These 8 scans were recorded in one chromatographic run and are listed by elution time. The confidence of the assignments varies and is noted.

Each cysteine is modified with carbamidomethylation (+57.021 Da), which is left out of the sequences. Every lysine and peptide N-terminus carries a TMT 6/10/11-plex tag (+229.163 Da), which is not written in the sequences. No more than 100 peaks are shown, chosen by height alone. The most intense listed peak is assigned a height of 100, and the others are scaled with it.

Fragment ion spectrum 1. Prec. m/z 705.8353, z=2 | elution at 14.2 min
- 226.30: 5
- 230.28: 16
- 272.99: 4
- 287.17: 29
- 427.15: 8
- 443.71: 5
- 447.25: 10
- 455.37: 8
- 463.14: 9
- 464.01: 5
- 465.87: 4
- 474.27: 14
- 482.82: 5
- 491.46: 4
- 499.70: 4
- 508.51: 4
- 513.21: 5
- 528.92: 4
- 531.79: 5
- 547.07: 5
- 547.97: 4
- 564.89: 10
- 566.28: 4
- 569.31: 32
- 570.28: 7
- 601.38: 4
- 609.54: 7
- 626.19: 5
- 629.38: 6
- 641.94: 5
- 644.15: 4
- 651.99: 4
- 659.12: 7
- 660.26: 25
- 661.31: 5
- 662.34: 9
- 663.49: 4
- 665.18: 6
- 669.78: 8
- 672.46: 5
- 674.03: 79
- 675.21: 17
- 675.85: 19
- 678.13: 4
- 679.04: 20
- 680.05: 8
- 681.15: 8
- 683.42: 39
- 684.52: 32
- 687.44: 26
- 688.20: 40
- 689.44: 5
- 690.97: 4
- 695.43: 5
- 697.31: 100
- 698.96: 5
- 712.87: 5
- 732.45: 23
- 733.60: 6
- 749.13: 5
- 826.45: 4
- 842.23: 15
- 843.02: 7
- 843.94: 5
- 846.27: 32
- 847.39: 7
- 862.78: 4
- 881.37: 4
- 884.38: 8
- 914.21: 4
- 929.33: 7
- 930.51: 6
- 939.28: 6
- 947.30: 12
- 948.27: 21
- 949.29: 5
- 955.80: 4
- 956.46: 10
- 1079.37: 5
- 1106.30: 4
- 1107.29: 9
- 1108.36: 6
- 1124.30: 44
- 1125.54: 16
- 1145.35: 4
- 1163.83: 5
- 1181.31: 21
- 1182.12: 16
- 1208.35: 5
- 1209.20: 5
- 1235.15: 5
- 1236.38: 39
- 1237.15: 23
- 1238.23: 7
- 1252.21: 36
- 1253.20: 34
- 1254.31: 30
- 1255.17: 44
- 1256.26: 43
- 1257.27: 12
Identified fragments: none
Candidate: none found
Precursor neutral mass: 1409.656 Da

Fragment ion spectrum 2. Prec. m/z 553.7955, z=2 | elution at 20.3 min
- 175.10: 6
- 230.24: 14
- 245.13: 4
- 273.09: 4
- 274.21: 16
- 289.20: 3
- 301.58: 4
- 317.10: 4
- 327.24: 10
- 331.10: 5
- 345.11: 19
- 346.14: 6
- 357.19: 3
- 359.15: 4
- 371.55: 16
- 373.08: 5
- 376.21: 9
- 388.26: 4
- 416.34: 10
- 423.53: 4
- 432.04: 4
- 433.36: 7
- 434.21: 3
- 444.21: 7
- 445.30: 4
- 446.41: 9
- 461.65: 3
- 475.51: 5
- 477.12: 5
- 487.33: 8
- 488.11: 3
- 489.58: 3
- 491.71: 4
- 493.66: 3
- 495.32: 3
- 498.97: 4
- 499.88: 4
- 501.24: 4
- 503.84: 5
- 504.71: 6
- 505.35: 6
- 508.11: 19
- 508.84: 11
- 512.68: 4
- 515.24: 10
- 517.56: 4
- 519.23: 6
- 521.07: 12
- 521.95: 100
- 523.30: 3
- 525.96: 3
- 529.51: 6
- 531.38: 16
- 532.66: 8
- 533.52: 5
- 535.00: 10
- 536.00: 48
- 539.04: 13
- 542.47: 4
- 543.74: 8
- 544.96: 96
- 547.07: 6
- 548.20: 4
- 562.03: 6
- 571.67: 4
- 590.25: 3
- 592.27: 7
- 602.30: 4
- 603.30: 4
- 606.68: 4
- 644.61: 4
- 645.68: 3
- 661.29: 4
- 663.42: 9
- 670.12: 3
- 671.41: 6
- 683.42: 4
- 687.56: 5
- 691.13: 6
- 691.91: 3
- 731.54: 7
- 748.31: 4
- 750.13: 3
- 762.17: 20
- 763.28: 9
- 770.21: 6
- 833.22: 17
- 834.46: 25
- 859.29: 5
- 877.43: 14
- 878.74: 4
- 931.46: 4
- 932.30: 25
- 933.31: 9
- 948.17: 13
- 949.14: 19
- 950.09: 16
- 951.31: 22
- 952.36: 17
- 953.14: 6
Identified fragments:
175.10,y1 +R
274.21,y2 +V
592.27,y5 +SCA
663.42,y6 +A
444.21,b2 +DV
515.24,b3 +A
602.30,b4 +S
833.22,b6 +CA
932.30,b7 +V
317.10,a1
416.34,a2
487.33,a3
345.11,y3 or b1
762.17,b5 or y7
544.96,prec-H2O 2+
933.31,b7 M+1
Candidate: DVASCAVR
Estimated probability: 0.85
Runners-up: none found
Modifications: only the fixed ones | Taxon: Mus musculus | Precursor neutral mass: 1105.576 Da

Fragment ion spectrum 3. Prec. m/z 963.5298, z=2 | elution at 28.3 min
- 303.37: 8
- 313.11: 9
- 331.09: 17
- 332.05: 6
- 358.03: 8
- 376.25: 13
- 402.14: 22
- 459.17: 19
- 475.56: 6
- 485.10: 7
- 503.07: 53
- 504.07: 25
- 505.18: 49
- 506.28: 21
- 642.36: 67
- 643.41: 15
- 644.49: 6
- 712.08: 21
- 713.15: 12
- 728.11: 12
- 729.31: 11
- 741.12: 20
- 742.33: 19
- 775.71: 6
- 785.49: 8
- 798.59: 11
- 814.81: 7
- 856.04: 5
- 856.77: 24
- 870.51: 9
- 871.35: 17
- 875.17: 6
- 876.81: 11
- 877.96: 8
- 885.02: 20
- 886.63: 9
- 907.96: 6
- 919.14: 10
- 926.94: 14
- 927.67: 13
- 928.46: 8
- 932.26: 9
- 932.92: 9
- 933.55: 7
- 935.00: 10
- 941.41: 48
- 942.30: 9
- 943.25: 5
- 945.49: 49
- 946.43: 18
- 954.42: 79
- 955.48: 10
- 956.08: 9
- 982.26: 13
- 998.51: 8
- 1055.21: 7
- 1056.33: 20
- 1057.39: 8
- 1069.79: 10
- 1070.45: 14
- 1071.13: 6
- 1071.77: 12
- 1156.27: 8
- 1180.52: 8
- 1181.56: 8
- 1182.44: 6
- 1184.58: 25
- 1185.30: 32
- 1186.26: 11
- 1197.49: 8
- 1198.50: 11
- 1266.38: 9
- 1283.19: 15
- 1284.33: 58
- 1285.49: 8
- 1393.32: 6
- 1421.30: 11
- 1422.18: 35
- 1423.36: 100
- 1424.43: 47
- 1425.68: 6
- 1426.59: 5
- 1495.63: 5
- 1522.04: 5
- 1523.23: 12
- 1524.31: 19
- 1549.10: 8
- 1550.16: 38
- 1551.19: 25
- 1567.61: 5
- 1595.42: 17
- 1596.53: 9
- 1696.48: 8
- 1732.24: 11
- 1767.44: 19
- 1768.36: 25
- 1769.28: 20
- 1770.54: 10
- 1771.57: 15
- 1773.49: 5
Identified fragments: none
Candidate: unknown
Precursor neutral mass: 1925.045 Da

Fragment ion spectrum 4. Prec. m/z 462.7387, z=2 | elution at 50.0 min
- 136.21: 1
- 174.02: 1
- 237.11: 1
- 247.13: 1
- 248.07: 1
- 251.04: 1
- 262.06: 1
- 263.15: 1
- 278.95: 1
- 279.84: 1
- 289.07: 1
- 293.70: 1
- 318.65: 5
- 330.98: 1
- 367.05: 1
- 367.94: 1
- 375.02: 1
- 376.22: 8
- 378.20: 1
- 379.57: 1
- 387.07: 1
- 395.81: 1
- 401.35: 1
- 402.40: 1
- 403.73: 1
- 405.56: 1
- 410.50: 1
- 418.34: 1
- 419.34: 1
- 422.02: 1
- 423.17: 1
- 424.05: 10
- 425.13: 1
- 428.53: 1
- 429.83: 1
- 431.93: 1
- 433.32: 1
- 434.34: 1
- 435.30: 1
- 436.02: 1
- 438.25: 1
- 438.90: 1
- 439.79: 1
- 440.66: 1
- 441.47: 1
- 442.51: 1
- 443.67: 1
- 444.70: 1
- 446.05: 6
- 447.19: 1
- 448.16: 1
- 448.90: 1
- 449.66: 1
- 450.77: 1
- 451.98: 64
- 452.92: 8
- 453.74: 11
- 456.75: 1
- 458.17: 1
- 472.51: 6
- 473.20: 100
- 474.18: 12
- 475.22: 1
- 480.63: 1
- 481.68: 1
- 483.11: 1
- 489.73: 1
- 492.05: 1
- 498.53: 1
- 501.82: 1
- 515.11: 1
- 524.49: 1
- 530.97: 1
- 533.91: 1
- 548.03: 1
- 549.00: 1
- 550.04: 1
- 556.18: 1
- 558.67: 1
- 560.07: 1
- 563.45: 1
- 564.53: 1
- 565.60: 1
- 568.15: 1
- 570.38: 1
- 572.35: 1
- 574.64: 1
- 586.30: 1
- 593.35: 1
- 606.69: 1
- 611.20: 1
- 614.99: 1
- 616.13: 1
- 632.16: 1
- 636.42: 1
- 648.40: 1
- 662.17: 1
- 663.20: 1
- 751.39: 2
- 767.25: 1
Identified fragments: none
Candidate: no peptide assigned
Precursor neutral mass: 923.463 Da

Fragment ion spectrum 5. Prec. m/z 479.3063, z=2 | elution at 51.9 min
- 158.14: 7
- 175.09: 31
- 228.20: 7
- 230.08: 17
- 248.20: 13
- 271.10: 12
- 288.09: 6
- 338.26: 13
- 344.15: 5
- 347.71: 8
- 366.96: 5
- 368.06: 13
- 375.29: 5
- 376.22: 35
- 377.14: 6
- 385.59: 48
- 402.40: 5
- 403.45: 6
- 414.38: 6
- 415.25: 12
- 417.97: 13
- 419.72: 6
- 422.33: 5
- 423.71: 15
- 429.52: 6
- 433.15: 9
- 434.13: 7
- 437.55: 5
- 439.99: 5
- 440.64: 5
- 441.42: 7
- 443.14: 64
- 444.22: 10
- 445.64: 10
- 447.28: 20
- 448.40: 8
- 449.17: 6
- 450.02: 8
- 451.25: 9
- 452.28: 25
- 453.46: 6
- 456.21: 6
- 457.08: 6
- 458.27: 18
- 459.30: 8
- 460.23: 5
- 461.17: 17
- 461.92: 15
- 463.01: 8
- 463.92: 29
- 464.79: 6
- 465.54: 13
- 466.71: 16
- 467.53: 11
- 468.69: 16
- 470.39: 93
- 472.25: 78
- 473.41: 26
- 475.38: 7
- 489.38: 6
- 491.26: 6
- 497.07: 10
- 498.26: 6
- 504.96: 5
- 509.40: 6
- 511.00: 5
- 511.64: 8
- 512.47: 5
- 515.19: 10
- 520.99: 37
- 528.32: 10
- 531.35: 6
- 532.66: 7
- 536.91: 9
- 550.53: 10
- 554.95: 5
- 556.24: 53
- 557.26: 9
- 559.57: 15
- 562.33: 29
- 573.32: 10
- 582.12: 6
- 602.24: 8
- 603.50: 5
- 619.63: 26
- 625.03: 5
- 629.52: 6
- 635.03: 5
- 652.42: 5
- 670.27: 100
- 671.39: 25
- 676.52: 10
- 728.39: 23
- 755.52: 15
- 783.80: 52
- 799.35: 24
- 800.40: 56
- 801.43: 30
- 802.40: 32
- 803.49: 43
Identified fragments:
175.09,y1 +R
288.09,y2 +L
515.19,y4 +IN
344.15,b2 +GG
443.14,b3 +V
556.24,b4 +I
670.27,b5 +N
271.10,y2-NH3
652.42,b5-H2O
415.25,a3
470.39,prec-H2O 2+
444.22,b3 M+1
557.26,b4 M+1
Candidate: GGVINLR
Estimated probability: 0.75
Runners-up: none found
Precursor neutral mass: 956.598 Da

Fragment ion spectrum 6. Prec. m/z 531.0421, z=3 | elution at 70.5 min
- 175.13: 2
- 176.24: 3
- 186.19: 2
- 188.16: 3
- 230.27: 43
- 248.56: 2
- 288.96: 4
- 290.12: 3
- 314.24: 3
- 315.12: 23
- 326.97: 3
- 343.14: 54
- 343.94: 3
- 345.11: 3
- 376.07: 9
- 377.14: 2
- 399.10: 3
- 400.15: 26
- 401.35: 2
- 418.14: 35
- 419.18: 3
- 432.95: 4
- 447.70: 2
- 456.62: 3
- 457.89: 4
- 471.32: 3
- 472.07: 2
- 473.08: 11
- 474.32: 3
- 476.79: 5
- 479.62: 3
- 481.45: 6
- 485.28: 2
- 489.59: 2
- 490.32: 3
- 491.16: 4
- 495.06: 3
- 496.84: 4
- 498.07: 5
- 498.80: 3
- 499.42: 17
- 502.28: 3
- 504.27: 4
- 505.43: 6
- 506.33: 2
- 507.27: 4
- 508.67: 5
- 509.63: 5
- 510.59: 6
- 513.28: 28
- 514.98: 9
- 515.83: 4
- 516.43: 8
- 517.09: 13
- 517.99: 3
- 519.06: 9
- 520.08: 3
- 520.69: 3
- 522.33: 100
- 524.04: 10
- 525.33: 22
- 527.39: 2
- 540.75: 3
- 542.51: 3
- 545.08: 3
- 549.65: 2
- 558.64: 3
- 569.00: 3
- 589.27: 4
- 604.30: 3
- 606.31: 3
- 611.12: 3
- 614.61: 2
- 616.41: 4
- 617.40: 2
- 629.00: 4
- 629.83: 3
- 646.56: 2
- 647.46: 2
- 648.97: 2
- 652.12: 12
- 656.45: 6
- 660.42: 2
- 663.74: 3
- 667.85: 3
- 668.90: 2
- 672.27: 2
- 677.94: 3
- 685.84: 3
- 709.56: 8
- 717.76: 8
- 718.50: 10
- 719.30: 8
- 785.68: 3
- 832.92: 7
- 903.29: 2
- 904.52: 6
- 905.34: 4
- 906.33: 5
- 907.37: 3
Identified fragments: none
Candidate: not identified
Precursor neutral mass: 1590.104 Da

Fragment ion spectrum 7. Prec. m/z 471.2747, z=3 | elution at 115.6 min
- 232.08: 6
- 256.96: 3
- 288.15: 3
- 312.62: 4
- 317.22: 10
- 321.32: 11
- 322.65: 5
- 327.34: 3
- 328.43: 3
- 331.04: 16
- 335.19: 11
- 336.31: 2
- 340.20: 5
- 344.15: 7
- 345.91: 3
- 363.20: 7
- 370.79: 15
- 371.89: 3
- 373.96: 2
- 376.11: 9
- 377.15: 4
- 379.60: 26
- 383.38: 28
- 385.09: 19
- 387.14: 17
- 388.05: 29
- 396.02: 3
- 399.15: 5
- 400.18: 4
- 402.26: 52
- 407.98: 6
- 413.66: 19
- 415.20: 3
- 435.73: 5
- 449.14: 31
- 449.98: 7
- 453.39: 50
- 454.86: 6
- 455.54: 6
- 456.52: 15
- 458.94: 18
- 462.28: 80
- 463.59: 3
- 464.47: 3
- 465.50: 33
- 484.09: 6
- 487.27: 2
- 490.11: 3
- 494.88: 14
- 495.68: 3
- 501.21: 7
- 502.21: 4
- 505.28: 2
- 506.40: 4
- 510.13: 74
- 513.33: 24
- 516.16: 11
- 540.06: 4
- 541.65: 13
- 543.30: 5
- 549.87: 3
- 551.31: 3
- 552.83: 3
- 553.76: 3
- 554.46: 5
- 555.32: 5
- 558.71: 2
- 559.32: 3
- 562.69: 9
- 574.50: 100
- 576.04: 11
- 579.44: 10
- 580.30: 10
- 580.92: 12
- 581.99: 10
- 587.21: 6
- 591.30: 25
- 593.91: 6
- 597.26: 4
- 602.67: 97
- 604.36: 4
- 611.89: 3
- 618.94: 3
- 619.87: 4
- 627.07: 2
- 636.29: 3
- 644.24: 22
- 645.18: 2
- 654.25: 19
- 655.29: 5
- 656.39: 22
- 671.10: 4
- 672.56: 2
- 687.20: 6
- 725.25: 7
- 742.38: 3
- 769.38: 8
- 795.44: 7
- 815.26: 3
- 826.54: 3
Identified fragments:
232.08,y2 +GR
388.05,y3 +R
516.16,y5 +GA
826.54,y8 +RGP
742.38,b5
591.30,b10 2+
413.66,y8 2+ or b11 3+
449.14,y9 2+ or b7 2+
465.50,prec-H2O 3+
Candidate: VEGARGPGARGR
Estimated probability: 0.40
Runners-up: none found
Precursor neutral mass: 1410.802 Da

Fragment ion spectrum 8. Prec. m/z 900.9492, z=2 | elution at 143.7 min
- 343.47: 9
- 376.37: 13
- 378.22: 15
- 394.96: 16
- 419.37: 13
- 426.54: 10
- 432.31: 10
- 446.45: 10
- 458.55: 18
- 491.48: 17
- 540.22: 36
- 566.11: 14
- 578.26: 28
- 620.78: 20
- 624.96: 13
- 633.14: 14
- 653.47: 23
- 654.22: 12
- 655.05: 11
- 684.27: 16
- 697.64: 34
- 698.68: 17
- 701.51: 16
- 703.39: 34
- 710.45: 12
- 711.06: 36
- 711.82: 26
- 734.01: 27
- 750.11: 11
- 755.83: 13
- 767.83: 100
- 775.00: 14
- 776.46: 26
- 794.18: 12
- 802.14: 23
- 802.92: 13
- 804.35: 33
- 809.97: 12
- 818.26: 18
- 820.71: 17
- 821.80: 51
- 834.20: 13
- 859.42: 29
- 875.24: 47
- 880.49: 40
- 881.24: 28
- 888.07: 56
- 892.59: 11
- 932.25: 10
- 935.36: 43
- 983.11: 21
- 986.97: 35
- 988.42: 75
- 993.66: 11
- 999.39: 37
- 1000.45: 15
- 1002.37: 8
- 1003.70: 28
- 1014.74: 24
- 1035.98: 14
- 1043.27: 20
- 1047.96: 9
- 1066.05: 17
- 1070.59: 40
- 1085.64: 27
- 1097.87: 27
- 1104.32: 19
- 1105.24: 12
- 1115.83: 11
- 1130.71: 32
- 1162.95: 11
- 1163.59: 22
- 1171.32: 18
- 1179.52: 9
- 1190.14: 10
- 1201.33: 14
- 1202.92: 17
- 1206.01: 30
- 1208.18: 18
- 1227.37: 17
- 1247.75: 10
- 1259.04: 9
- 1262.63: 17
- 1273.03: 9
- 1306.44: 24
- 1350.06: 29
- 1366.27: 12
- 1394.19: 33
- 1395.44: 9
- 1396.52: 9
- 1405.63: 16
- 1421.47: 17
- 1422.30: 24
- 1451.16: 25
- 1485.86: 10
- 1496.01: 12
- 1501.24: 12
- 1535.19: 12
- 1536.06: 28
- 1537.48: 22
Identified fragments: none
Candidate: unidentified
Precursor neutral mass: 1799.884 Da

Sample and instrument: Organisms in this study: Homo sapiens and Mus musculus. The sample: material: hippocampus; tmt channels: Ubqln2 knockout and wild type littermates mixed; method: TMT10-plex SPS-MS3, Orbitrap Fusion; fraction: 9. The proteins had been digested by trypsin. Note that fragmentation was by CID. The fragment scans are low resolution (about ±0.5 m/z).